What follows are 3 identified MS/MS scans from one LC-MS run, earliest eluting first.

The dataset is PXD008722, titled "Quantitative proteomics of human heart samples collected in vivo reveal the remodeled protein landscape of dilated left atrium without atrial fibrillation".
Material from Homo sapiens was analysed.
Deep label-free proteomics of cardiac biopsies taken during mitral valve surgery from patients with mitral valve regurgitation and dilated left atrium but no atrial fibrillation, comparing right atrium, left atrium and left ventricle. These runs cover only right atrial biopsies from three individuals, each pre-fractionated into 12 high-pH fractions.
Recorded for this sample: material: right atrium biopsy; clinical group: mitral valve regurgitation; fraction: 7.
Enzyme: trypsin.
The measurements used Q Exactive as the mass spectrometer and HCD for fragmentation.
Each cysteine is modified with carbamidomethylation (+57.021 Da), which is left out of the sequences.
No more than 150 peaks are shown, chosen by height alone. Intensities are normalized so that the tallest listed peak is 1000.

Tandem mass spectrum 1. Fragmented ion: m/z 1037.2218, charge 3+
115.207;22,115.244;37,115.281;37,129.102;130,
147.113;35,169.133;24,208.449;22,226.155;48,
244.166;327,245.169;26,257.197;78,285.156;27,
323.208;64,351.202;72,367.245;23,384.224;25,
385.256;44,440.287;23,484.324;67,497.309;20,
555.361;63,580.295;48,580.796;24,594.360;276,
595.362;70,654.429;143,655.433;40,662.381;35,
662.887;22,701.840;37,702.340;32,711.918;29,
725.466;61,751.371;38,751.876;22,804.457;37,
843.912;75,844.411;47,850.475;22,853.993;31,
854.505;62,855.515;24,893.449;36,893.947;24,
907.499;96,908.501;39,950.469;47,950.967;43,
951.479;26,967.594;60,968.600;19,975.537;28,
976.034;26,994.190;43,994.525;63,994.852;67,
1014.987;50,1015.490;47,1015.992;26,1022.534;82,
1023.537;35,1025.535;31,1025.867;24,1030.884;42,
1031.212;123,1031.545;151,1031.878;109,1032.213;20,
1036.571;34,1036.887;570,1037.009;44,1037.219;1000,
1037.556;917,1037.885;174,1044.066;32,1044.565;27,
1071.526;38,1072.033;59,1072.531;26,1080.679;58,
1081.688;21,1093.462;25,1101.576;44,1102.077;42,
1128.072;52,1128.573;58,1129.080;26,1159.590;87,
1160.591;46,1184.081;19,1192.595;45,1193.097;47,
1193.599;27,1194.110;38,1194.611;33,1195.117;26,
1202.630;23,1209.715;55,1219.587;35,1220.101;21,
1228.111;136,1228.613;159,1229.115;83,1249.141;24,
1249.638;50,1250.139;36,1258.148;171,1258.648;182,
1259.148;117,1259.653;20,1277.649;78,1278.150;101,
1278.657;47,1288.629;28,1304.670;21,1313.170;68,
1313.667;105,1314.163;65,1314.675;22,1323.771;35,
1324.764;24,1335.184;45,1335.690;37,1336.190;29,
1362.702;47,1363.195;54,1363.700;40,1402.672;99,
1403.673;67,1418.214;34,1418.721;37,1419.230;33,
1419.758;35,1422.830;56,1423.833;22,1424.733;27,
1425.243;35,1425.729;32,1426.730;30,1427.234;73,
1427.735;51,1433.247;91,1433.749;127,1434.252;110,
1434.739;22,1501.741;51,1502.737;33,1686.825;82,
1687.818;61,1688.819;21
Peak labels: 147.113 y1 +K, 244.166 y2 +P, 440.287 y4 +PV, 497.309 y5 +G, 594.360 y6 +P, 850.475 y9 +GAQ, 907.499 y10 +G, 1022.534 y11 +D, 1159.590 y12 +H, 580.295 y12++, 1288.629 y13 +E, 1402.672 y14 +N, 701.840 y14++, 1501.741 y15 +V, 751.371 y15++, 1686.825 y17 +GQ, 843.912 y17++, 893.449 y18++ +V, 950.469 y19++ +N, 1014.987 y20++ +E, 1071.526 y21++ +L, 1128.072 y22++ +L, 1192.595 y23++ +E, 1228.111 y24++ +A, 1277.649 y25++ +V, 1313.170 y26++ +A, 1362.702 y27++ +V, 994.190 y29+++ +KQ, 257.197 b2 +KK, 129.102 b2++, 385.256 b3 +Q, 484.324 b4 +V, 555.361 b5 +A, 654.429 b6 +V, 725.466 b7 +A, 854.505 b8 +E, 967.594 b9 +L, 1080.679 b10 +L, 1209.715 b11 +E, 1323.771 b12 +N, 662.381 b12++, 1422.830 b13 +V, 711.918 b13++, 804.457 b15++ +GQ, 853.993 b16++ +V, 975.537 b18++ +NE, 1044.066 b19++ +H, 1101.576 b20++ +D, 1258.148 b24++, 1335.184 b26++ +PG, 1433.247 b28++ +PV, 226.155 y2-H2O, 1184.081 y23-NH3++, 1418.214 y28-NH3++, 367.245 b3-H2O, 1249.141 b24-H2O++, 1249.638 b24-NH3++, 1424.733 b28-NH3++, 1030.884 precursor-H2O+++, 1031.212 precursor-NH3+++, 1036.887 precursor+++, 285.156 int VGQ, 351.202 int PGPV, 384.224 int VGQV, 245.169 y2 M+1, 580.796 y12++ M+1, 595.362 y6 M+1, 655.433 b6 M+1, 662.887 b12++ M+1, 702.340 y14++ M+1, 751.876 y15++ M+1, 844.411 y17++ M+1, 855.515 b8 M+1, 893.947 y18++ M+1, 908.501 y10 M+1, 950.967 y19++ M+1, 968.600 b9 M+1, 976.034 b18++ M+1, 994.525 y29+++ M+1, 994.852 y29+++ M+2, 1015.490 y20++ M+1, 1015.992 y20++ M+2, 1023.537 y11 M+1, 1031.545 precursor-NH3+++ M+1, 1031.878 precursor-NH3+++ M+2, 1032.213 precursor-NH3+++ M+3, 1037.219 precursor+++ M+1, 1037.556 precursor+++ M+2, 1037.885 precursor+++ M+3, 1044.565 b19++ M+1, 1072.033 y21++ M+1, 1072.531 y21++ M+2, 1081.688 b10 M+1, 1102.077 b20++ M+1, 1128.573 y22++ M+1, 1129.080 y22++ M+2, 1160.591 y12 M+1, 1193.097 y23++ M+1, 1193.599 y23++ M+2, 1194.110 y23++ M+3, 1228.613 y24++ M+1, 1229.115 y24++ M+2, 1250.139 b24-NH3++ M+1, 1258.648 b24++ M+1, 1259.148 b24++ M+2, 1259.653 b24++ M+3, 1278.150 y25++ M+1, 1278.657 y25++ M+2, 1313.667 y26++ M+1, 1314.163 y26++ M+2, 1314.675 y26++ M+3, 1324.764 b12 M+1, 1335.690 b26++ M+1, 1336.190 b26++ M+2, 1363.195 y27++ M+1, 1363.700 y27++ M+2, 1403.673 y14 M+1, 1418.721 y28-NH3++ M+1, 1419.230 y28-NH3++ M+2, 1423.833 b13 M+1, 1425.243 b28-NH3++ M+1, 1433.749 b28++ M+1, 1434.252 b28++ M+2, 1502.737 y15 M+1, 1687.818 y17 M+1, 1688.819 y17 M+2
Candidates, best first: {"KKQVAVAELLENVGQVNEHDGGAQPGPVPK at M+1": "high, 99%"}
Modified residues: none | Elemental formula: C135H222N40O44 | Bonds covered: 25 of 29 | Protein's organism: Homo sapiens

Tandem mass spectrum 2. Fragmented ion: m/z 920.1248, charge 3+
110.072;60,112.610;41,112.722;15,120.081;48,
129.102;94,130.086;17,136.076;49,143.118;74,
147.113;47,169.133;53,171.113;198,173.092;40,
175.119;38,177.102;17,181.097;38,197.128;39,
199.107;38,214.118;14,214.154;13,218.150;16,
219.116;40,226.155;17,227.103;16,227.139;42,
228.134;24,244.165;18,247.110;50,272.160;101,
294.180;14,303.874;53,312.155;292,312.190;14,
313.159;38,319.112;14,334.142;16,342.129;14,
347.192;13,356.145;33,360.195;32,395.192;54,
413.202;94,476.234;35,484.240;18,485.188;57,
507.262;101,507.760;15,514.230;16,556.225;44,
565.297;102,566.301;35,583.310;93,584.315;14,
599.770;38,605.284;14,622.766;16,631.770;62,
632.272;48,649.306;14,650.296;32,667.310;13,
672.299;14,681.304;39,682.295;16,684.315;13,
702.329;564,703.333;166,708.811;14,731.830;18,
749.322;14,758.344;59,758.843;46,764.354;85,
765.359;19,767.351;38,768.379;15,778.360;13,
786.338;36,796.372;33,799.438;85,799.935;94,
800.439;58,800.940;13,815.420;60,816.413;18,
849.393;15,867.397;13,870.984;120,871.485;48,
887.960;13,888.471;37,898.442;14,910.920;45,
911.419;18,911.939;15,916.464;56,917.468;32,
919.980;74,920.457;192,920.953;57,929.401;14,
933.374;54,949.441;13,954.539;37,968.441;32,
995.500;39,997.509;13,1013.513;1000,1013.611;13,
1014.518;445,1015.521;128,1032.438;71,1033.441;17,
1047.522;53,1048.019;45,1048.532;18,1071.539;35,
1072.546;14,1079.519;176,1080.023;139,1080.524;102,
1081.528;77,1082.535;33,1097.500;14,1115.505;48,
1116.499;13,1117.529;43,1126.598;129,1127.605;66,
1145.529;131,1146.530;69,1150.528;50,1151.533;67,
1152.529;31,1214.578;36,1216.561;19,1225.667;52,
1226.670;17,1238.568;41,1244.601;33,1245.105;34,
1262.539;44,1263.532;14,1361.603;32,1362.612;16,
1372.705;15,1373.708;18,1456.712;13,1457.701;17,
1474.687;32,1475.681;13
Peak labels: 147.113 y1 +K, 218.150 y2 +A, 347.192 y3 +E, 476.234 y4 +E, 605.284 y5 +E, 702.329 y6 +P, 815.420 y7 +I, 916.464 y8 +T, 1013.513 y9 +P, 507.262 y9++, 1126.598 y10 +L, 1225.667 y11 +V, 171.113 b2 +VA, 272.160 b3 +T, 583.310 b6 +PVD, 767.351 b14++, 129.102 y1-H2O, 130.086 y1-NH3, 684.315 y6-H2O, 898.442 y8-H2O, 995.500 y9-H2O, 1079.519 y19-H2O++, 565.297 b6-H2O, 599.770 b11-H2O++, 758.344 b14-H2O++, 143.118 a2, 244.165 a3, 169.133 int PV-CO, 173.092 int AT, 181.097 int TP-H2O, 197.128 int PV, 199.107 int TP, 227.103 int PE, 294.180 int LPT-H2O, 312.155 int PVD, 312.190 int LPT, 356.145 int PEE, 413.202 int TPVD, 485.188 int PEEE, 556.225 int PEEEA, 313.159 int PVD M+1, 507.760 y9++ M+1, 566.301 b6-H2O M+1, 584.315 b6 M+1, 703.333 y6 M+1, 758.843 b14-H2O++ M+1, 917.468 y8 M+1, 1014.518 y9 M+1, 1015.521 y9 M+2, 1080.023 y19-H2O++ M+1, 1080.524 y19-H2O++ M+2, 1127.605 y10 M+1, 1226.670 y11 M+1
Candidates, best first: {"VATPVDW[Dioxidation]KDGDSVMVLPTIPEEEAK": "fairly high, 85%", "none of these": "very low, 15%"}
Modified residues: dioxidation on W7 | Elemental formula: C121H192N28O43S | Bonds covered: 14 of 24 | Protein's organism: Homo sapiens

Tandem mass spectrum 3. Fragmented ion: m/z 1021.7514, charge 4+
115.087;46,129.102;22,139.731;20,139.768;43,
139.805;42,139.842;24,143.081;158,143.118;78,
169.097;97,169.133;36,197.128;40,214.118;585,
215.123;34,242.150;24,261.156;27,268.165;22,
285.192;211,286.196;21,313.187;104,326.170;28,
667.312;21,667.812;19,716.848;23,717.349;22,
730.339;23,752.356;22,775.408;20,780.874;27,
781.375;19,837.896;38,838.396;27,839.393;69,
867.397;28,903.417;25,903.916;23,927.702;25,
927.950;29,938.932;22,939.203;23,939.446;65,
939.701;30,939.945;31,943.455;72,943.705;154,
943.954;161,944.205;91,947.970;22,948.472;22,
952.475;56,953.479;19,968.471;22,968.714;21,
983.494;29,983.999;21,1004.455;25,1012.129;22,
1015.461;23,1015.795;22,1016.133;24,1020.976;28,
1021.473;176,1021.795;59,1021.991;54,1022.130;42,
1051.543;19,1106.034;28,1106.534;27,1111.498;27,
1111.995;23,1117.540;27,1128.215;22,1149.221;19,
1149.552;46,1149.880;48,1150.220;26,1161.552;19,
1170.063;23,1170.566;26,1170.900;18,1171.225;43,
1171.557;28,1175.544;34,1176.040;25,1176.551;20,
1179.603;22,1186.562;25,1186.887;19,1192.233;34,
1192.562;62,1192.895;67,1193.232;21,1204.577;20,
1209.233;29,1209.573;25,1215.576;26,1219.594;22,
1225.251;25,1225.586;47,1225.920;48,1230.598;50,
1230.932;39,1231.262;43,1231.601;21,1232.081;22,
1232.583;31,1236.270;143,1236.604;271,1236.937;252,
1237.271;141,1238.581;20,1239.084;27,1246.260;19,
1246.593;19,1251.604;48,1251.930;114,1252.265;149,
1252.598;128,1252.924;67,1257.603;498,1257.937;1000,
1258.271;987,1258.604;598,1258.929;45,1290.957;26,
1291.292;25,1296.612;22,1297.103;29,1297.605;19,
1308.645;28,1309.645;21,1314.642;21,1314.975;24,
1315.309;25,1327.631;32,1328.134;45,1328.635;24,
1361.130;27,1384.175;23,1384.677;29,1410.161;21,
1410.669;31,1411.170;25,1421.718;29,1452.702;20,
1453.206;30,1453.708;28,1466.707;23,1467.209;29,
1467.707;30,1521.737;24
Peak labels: 261.156 y2 +NK, 752.356 y6, 839.393 y7 +S, 952.475 y8 +L, 1051.543 y9 +V, 1179.603 y10 +Q, 1308.645 y11 +E, 1421.718 y12 +L, 775.408 y13++ +K, 947.970 y16++ +SEE, 983.494 y17++ +A, 1106.034 y19++ +NM, 1170.063 y20++ +Q, 1219.594 y21++ +V, 1327.631 y23++ +SE, 1384.175 y24++ +L, 1149.221 y29+++, 1192.233 y30+++ +E, 1257.603 y32+++ +PV, 143.081 b2 +AA, 214.118 b3 +A, 313.187 b4 +V, 1452.702 b26++, 129.102 y1-H2O, 927.950 b17-H2O++, 115.087 a2, 285.192 a4, 169.133 int VP-CO, 197.128 int VP, 242.150 int AAV, 268.165 int AVP, 326.170 int PVE, 730.339 int PVEFQE, 215.123 b3 M+1, 286.196 a4 M+1, 948.472 y16++ M+1, 953.479 y8 M+1, 983.999 y17++ M+1, 1106.534 y19++ M+1, 1149.552 y29+++ M+1, 1149.880 y29+++ M+2, 1150.220 y29+++ M+3, 1170.566 y20++ M+1, 1192.562 y30+++ M+1, 1192.895 y30+++ M+2, 1193.232 y30+++ M+3, 1257.937 y32+++ M+1, 1258.271 y32+++ M+2, 1258.604 y32+++ M+3, 1309.645 y11 M+1, 1328.134 y23++ M+1, 1328.635 y23++ M+2, 1384.677 y24++ M+1, 1453.206 b26++ M+1, 1453.708 b26++ M+2
Candidates, best first: {"AAAVPVEFQEHHLSEVQNMASEEKLEQVLSSM[Oxidation]KENK at M+1": "high, 98%"}
Modified residues: oxidation on M32 | Elemental formula: C174H280N48O61S2 | Bonds covered: 21 of 35 | Protein's organism: Homo sapiens